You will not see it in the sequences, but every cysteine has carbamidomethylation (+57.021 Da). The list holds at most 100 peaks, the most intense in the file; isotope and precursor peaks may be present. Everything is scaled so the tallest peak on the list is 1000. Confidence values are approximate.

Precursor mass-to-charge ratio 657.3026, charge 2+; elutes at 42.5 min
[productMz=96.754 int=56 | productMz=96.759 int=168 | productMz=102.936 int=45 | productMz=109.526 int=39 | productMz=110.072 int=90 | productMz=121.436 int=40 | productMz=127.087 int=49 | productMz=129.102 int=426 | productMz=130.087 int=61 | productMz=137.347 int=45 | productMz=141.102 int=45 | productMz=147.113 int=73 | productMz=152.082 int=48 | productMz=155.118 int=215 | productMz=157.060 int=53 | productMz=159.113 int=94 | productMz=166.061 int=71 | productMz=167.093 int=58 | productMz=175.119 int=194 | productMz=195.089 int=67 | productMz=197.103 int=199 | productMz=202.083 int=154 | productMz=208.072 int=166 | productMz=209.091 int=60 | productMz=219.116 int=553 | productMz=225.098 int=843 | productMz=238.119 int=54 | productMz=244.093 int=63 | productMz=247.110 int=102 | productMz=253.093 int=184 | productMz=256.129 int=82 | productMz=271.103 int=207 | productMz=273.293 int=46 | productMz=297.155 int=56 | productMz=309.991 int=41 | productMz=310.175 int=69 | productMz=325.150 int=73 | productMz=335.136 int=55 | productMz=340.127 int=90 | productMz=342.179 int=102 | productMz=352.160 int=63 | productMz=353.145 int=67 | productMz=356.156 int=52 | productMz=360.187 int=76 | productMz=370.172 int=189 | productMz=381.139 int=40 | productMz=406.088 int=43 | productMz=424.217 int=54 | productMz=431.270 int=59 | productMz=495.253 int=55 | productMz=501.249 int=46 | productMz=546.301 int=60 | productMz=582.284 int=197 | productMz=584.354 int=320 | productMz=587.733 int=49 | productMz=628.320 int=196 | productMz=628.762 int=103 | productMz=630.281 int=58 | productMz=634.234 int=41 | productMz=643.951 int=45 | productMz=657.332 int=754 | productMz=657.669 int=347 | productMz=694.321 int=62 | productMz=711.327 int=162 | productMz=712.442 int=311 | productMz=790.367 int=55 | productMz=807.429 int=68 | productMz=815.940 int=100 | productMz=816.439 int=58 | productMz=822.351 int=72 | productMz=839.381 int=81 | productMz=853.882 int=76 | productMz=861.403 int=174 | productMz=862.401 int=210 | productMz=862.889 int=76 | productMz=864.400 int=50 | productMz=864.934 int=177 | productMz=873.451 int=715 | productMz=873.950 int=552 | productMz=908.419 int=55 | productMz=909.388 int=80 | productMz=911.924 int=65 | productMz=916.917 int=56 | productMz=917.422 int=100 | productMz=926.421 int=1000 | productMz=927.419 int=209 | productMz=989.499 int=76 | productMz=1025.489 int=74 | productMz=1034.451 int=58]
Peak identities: 129.102 y1-18, 130.087 y1-17, 147.113 y1, 202.083 b3, 271.103 b4-18, 310.175 y2, 370.172 b5-18, 424.217 y3, 582.284 y5, 711.327 y6, 822.351 y7-17, 839.381 y7, 908.419 y8-18, 909.388 y8-17, 926.421 y8, 927.419 y8 isotope, 1025.489 y9
Possible sequences:
1. GGSSVSQEGTNYK, probability 99%
Modified residues: none
Monoisotopic mass: 1312.5895 Da
Explained intensity: 25%
Cleavages seen: 9 of 12
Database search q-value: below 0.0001
Protein match: Septin (TRIADDRAFT_55770, B3RVT7)
Protein positions: 318-330
Likely co-fragmented peptide: M[Oxidation]VNEAEQYKAEDDKQR, 3+, precursor 657.30. Ions: 175.119 y1, 247.110 b2, 431.270 y3, 546.301 y4, 790.367 y6, 861.403 y7, 989.499 y8

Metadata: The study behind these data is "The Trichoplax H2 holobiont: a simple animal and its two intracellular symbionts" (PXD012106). Sampled organism(s): Trichoplax sp. H2. Conditions of this sample: material: whole animals. Enzyme used for proteolysis: trypsin. The peptide ions were fragmented by HCD; the mass spectrometer was Q Exactive.